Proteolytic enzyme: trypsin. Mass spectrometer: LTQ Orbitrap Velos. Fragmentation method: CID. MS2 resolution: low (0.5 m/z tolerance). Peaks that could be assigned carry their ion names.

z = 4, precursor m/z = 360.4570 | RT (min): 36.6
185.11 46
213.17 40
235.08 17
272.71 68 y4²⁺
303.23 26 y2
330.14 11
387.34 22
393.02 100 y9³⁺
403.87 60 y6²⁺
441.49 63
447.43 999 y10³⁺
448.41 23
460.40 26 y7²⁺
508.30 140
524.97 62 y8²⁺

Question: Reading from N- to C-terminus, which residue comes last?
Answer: R, arginine.

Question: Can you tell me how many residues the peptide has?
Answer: Length: 11 residues.

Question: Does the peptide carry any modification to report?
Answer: No modifications to list.

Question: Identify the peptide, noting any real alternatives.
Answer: VYKELFDIQKR
Certainty: high, 99%

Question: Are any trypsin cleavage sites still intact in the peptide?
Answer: Uncut after K3 and K10; total 2.

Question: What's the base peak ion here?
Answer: The signal at m/z 447.43 corresponds to y10³⁺, namely the last 10 residues (YKELFDIQKR), charge 3+.